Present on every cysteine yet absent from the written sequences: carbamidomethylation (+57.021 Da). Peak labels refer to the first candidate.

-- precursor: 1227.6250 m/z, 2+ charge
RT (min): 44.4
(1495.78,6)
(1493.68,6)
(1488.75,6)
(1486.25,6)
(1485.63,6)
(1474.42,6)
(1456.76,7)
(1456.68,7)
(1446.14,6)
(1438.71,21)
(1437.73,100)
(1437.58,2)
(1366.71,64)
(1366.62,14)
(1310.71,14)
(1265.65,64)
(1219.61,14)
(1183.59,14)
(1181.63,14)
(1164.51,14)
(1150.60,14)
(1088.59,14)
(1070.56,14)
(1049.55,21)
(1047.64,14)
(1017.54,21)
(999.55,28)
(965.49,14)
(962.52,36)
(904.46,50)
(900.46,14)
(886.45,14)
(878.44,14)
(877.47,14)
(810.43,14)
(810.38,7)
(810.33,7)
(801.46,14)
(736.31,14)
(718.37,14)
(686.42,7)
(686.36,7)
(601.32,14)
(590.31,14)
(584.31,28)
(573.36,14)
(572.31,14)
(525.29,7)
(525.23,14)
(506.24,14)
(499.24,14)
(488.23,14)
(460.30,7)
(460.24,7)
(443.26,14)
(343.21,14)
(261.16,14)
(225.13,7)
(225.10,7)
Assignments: 261.16 [b_2]; 443.26 [b_4-H2O]; 460.30 [y_4]; 572.31 [b_5-H2O]; 573.36 [y_5]; 590.31 [b_5]; 718.37 [b_6]; 886.45 [b_7-H2O]; 904.46 [b_7]; 962.52 [y_8]; 999.55 [b_8-H2O]; 1017.54 [b_8]; 1049.55 [y_9]; 1070.56 [b_9-H2O]; 1088.59 [b_9]; 1150.60 [y_10]; 1265.65 [y_11]; 1366.71 [y_12]; 1437.73 [y_13]
Best candidate: LFTVEQWLATDTSPYELTAIR
Assignment confidence: 0.99
Elemental formula: C113H172N26O35
Error: -5.0 ppm
Backbone bonds with an ion: 12 of 20
Observed mass: 2453.235 Da
Stretches of unproven order: L1-F2, T3-E5, P14-E16, T18-R21

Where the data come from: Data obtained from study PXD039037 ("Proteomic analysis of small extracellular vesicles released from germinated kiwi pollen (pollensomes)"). organism=Actinidia chinensis. Conditions of this sample: material: extracellular vesicles from pollen; treatment: germinated pollen; medium: germination medium (10% sucrose, boric acid, calcium nitrate). The protein sample was treated with trypsin for digestion. Analysis was carried out on TripleTOF 6600.